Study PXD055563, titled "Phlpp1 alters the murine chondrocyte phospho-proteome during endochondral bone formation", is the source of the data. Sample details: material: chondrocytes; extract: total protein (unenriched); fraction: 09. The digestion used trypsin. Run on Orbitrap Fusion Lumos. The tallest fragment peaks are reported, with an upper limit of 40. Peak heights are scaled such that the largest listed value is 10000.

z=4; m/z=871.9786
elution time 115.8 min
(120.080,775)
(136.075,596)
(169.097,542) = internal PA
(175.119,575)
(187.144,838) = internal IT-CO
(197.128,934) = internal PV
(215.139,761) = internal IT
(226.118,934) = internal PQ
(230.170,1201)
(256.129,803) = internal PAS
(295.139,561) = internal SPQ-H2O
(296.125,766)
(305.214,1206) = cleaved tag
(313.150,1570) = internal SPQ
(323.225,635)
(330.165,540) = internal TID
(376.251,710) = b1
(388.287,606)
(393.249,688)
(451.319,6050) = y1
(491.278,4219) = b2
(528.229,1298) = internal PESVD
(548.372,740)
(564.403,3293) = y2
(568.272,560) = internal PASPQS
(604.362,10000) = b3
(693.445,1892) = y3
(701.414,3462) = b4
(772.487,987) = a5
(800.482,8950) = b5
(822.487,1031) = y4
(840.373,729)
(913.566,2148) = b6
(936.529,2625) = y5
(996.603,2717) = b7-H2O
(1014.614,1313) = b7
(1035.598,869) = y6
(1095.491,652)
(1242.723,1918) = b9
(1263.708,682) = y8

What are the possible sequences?
(tmtpro)-ADLPVITIDPASPQSPESVDLVNEELK(tmtpro)
How sure: firm

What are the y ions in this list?
y1, y2, y3, y4, y5, y6 and y8.

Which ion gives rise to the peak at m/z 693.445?
The identity of the m/z 693.445 peak is y3: the last 3 residues (ELK), charge 1+.